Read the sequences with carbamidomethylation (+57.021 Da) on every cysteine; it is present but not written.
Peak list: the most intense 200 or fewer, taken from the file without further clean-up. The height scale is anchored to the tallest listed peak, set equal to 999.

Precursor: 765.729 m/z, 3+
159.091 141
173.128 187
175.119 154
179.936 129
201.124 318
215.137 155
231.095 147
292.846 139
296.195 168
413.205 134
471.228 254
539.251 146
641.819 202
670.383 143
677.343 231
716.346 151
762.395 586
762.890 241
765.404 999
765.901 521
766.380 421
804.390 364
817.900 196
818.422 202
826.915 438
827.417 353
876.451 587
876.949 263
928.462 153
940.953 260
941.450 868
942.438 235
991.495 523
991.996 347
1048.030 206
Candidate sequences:
* LSLTEVEGLADLIHAETEAQR | 0.99
PTMs: none; Elemental formula: C98H163N27O36; Calculated monoisotopic mass: 2294.1754 Da; Share of listed intensity explained: 63%; Bonds covered: 10 of 20; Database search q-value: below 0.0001; Stretches of unproven order: L1-S2, T4-E5, G8-L9, D11-I13, A15-Q20
Fragment ions: y(1) (175.119), y(7) (804.390), y(8) (941.450), y(8)^2 (471.228), y(11)^2 (641.819), y(12)^2 (677.343), y(14)^2 (762.395), y(15)^2 (826.915), y(16)^2 (876.451), y(18)^2 (991.495), y(19)^2 (1048.030), b(2) (201.124), y(15)-18^2 (817.900), b(3)-18 (296.195), a(2) (173.128), int LT (215.137), y(14)^2 iso1 (762.890), y(15)^2 iso1 (827.417), y(16)^2 iso1 (876.949), y(18)^2 iso1 (991.996)

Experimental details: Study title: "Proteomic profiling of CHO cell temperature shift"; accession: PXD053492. The sample was obtained from Cricetulus griseus. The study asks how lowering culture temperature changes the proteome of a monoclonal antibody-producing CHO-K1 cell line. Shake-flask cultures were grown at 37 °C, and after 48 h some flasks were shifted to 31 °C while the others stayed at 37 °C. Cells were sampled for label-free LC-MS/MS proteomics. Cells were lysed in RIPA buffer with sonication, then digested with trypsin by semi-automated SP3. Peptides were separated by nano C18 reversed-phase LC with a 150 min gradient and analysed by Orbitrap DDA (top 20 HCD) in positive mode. Recorded for this sample: strain: CHO-K1 (monoclonal antibody producing); material: cells; medium: SFM-II; treatment: temperature shift to 31 °C. The protease used was trypsin. Mass spectrometer: Orbitrap Eclipse. Fragmentation method: HCD.